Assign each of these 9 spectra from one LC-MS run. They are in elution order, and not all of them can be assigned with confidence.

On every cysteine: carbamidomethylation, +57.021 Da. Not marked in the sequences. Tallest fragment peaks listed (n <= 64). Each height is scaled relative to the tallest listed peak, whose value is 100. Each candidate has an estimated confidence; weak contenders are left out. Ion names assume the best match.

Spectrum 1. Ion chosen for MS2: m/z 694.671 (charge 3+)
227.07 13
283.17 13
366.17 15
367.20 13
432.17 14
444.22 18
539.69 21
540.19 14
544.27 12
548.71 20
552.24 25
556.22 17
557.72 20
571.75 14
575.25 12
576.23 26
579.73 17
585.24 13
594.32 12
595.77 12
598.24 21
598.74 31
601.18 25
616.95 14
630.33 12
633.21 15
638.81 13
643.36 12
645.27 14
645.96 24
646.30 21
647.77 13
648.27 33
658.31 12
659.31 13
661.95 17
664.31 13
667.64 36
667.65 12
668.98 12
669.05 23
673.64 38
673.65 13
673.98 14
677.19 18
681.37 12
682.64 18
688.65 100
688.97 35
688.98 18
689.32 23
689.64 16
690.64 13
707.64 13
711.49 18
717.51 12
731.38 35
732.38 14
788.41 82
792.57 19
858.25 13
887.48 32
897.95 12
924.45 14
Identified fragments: 688.65 = precursor-H2O(3+) | 788.41 = y(7) | 731.38 = y(6) | 648.27 = b(13)(2+) | 887.48 = y(8) | 598.74 = b(12)(2+) | 601.18 = b(6) | 548.71 = b(11)(2+) | 924.45 = y(18)(2+) | 732.38 = y(6) iso1 | 585.24 = y(5)-H2O | 544.27 = y(10)(2+)
Leading candidate: M[Oxidation]SGGDHLHSGTVVGKLEGER (good)
Share of listed intensity explained: 32%
Cleavages seen: 7 of 19
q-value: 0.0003

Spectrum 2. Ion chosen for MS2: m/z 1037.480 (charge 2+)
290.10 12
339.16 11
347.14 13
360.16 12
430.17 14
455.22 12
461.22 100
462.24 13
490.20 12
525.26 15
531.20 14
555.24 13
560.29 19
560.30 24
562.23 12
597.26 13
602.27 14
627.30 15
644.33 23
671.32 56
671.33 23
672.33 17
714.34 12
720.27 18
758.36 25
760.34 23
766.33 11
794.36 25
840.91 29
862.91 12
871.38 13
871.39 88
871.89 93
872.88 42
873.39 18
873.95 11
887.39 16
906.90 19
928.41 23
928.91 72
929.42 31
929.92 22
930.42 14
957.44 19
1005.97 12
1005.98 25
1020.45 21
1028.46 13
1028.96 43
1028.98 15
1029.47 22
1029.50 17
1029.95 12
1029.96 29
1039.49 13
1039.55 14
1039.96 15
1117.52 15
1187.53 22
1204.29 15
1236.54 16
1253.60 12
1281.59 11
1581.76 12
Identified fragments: 461.22 = y(4) | 871.89 = y(15)(2+) | 928.91 = y(16)(2+) | 671.32 = b(6) | 758.36 = b(7) | 794.36 = y(7) | 560.30 = y(5) | 1187.53 = y(10) | 957.44 = y(8) | 887.39 = b(8) | 525.26 = b(5)-H2O | 1117.52 = b(10) | 430.17 = b(4) | 1028.46 = precursor-H2O(2+) | 462.24 = y(4) iso1 | 360.16 = y(3) | 766.33 = y(13)(2+)
Leading candidate: AFNPLQSEETYSM[Oxidation]VTANR (firm)
Share of listed intensity explained: 38%
Cleavages seen: 12 of 17
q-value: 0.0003

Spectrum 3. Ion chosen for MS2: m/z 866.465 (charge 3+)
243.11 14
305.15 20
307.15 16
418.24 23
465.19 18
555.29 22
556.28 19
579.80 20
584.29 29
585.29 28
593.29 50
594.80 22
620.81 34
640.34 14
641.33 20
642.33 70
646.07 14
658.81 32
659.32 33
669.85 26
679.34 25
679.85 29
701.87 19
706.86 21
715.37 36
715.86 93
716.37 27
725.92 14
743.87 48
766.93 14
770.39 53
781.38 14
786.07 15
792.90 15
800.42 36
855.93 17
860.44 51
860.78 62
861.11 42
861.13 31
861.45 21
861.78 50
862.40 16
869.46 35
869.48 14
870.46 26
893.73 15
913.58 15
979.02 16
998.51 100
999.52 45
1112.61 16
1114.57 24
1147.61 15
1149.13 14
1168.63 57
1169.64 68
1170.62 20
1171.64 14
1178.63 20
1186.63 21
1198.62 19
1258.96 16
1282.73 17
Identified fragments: 998.51 = y(9) | 715.86 = b(13)(2+) | 642.33 = y(6) | 860.78 = precursor-H2O(3+) | 1168.63 = y(11) | 770.39 = y(7) | 593.29 = b(11)(2+) | 743.87 = b(14)(2+) | 999.52 = y(9) iso1 | 800.42 = b(15)(2+) | 869.46 = y(8) | 659.32 = b(12)(2+) | 1114.57 = b(10) | 418.24 = y(4) | 555.29 = y(5) | 305.15 = y(3) | 641.33 = y(12)(2+) | 1178.63 = y(22)(2+) | 855.93 = b(16)-H2O(2+) | 979.02 = b(18)(2+) | 792.90 = y(15)(2+) | 1147.61 = b(21)(2+) | 786.07 = y(22)(3+) | 243.11 = b(2)
Leading candidate: EIKNGRLAMTAMLGLEVQSHITGK (tentative) or EIKNGRLAMTAMLGLEVQSHLTGK (tentative)
The I/L forms fit the peaks equally well.

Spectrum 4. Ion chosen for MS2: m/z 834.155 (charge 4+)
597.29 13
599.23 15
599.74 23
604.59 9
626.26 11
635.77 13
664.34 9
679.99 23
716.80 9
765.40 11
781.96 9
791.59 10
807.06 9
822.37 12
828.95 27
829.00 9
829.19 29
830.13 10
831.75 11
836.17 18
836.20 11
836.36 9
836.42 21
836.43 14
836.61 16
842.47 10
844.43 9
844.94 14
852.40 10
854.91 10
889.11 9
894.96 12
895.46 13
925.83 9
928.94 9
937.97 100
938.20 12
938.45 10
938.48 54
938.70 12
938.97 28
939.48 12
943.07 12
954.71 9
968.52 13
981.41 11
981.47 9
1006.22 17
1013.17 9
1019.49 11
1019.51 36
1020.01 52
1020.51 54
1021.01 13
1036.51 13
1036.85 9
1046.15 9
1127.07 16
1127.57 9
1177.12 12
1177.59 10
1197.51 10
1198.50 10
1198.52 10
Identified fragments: 937.97 = y(17)(2+) | 1020.01 = y(18)(2+) | 1177.12 = y(21)(2+) | 981.41 = b(8) | 1197.51 = b(10) | 1198.50 = b(10) iso1 | 842.47 = y(8)
Leading candidate: AKEFDDQFTDVYSTYTAYAFKAPGRSNLK (good)
Share of listed intensity explained: 20%
Cleavages seen: 5 of 28
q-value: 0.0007

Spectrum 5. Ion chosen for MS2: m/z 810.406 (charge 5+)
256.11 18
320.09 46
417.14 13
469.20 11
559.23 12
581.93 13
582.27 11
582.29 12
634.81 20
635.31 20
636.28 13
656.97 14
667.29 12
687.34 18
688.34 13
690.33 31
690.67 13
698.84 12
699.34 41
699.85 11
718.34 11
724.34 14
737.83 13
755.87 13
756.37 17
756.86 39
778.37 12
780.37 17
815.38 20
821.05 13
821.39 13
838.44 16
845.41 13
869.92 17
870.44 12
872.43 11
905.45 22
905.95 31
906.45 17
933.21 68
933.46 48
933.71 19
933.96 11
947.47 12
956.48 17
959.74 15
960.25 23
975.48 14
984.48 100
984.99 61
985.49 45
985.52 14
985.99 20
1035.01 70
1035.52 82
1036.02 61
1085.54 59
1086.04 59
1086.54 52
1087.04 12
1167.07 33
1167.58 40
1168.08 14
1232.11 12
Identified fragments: 984.48 = y(18)(2+) | 1035.52 = y(19)(2+) | 1085.54 = y(20)(2+) | 320.09 = b(3) | 1167.58 = y(21)(2+) | 690.33 = y(19)(3+) | 905.45 = y(16)(2+) | 869.92 = y(15)(2+) | 656.97 = y(18)(3+) | 724.34 = y(6) | 755.87 = y(13)(2+) | 417.14 = b(4) | 821.39 = y(7)-H2O or y(22)(3+) | 737.83 = b(13)(2+)
Leading candidate: GFDPWGFAKPEELLQYTTGTADITLSKNKDEEYVGK (good)
Share of listed intensity explained: 29%
Cleavages seen: 11 of 35
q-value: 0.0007

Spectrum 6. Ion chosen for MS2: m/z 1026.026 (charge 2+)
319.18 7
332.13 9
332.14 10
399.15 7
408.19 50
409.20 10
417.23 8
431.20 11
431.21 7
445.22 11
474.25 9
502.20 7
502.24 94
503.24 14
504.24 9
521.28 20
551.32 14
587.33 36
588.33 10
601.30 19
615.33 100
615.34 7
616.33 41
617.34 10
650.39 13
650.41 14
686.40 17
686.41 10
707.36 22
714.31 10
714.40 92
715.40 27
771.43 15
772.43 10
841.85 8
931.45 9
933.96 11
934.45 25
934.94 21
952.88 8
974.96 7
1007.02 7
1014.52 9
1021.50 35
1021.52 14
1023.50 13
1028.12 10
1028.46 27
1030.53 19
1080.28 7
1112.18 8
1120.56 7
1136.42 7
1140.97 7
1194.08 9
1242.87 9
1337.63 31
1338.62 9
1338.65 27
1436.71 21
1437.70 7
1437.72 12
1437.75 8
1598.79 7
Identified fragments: 615.33 = b(6) | 502.24 = b(5) | 714.40 = b(7) | 408.19 = y(3) | 587.33 = a(6) | 1021.50 = y(8) | 1337.63 = y(11) | 715.40 = b(7) iso1 | 934.45 = y(16)(2+) | 707.36 = y(5) | 1436.71 = y(12) | 521.28 = y(4) | 1030.53 = b(10) | 686.40 = a(7) | 771.43 = b(8) | 445.22 = b(4) | 409.20 = y(3) iso1 | 332.14 = b(3) | 1338.62 = y(11) iso1 | 474.25 = a(5) | 931.45 = b(9) | 417.23 = a(4) | 1120.56 = y(9) | 1437.70 = y(12) iso1
Leading candidate: LAM[Oxidation]LGIVGCVGQEWLFNK (firm)
Share of listed intensity explained: 59%
Cleavages seen: 12 of 17
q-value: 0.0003

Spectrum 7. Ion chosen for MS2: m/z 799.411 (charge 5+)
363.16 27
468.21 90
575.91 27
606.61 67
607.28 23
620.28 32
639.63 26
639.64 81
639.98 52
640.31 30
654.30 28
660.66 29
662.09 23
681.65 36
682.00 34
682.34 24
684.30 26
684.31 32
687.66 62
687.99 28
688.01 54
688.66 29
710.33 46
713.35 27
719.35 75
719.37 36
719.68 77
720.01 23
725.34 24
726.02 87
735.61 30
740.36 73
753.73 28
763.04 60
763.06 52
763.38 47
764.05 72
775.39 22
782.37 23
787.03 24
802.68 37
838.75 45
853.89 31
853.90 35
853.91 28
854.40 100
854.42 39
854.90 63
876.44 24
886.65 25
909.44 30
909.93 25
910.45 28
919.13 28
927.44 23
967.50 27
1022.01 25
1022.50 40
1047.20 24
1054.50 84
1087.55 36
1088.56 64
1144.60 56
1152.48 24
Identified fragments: 1054.50 = y(9) | 740.36 = y(6) | 1088.56 = y(20)(2+) | 1144.60 = b(21)(2+) | 688.01 = b(19)(3+) | 763.38 = b(21)(3+) | 838.75 = b(23)(3+) | 1087.55 = b(20)(2+) | 909.44 = b(16)(2+) or y(7)-NH3 | 853.91 = y(15)(2+) | 919.13 = b(25)(3+) | 363.16 = y(3) | 684.30 = y(12)(2+) | 1022.01 = b(19)-H2O(2+) | 876.44 = b(24)(3+) | 607.28 = b(5)
Leading candidate: M[Oxidation]RSSEVFHSRLAMLGVVGSLIPELQGQGAWYTLSEK (tentative) or MRSSEVFHSRLAM[Oxidation]LGVVGSLIPELQGQGAWYTLSEK (speculative)
The peaks do not settle the modification site.

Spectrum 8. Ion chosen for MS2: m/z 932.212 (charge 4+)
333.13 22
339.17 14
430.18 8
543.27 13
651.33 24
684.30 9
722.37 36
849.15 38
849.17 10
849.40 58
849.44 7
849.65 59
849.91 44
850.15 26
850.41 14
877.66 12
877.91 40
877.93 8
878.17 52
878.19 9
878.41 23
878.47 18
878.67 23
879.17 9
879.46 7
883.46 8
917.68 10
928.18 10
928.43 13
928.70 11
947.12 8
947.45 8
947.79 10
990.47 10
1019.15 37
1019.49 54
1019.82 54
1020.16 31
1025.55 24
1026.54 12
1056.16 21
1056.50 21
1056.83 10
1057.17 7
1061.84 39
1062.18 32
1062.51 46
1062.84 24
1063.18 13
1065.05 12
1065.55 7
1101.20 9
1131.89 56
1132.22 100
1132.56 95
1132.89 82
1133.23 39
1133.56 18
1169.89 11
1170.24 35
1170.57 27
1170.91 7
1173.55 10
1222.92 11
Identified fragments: 1132.22 = y(29)(3+) | 1019.49 = y(26)(3+) | 878.17 = y(8) | 1061.84 = y(27)(3+) | 722.37 = y(6) | 1170.24 = y(30)(3+) | 651.33 = y(5) | 1025.55 = y(9) | 333.13 = b(3) | 543.27 = b(5) | 1065.05 = y(18)(2+) | 1026.54 = y(9) iso1 | 990.47 = y(25)(3+) | 430.18 = b(4) | 947.45 = y(24)(3+)
Leading candidate: AFNPLQSEETYSMVTANRFWSQIFGVAFSNKR (good)
Share of listed intensity explained: 28%
Cleavages seen: 12 of 31
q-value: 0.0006

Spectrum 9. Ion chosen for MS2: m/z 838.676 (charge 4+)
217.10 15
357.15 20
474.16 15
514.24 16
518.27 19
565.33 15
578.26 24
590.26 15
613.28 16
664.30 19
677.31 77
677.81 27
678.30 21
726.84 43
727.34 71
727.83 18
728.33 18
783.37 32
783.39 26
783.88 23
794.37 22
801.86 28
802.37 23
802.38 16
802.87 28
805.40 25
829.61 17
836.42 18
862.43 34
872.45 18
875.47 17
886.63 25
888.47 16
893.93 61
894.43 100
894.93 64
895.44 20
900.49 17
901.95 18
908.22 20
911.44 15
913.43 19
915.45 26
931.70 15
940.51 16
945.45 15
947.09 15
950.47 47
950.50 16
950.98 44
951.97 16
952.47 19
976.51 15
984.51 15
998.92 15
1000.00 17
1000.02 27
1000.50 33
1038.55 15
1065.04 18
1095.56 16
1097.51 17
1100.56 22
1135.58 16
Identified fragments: 894.43 = y(14)(2+) | 677.31 = b(12)(2+) | 727.34 = b(13)(2+) | 950.47 = y(15)(2+) | 1000.50 = y(16)(2+) | 783.37 = b(14)(2+) | 1100.56 = y(18)(2+) | 913.43 = y(7) | 1065.04 = y(17)(2+) | 875.47 = b(16)(2+) | 1135.58 = y(19)(2+) or b(10)-H2O | 474.16 = b(4) | 217.10 = a(2)
Leading candidate: FPNDVAKFYAAEVILAFEYIHSM[Oxidation]DILYR (good)
Share of listed intensity explained: 30%
Cleavages seen: 8 of 27
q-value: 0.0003

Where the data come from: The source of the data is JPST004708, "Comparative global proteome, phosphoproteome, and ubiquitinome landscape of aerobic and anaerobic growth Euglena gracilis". The sample originates from Euglena gracilis. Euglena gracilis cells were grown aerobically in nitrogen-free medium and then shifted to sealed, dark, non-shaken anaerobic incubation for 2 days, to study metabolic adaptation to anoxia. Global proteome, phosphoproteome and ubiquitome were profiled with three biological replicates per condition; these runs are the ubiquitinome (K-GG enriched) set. The proteins underwent trypsin digestion. Fragments were measured at unit resolution, so match them within 0.5 m/z.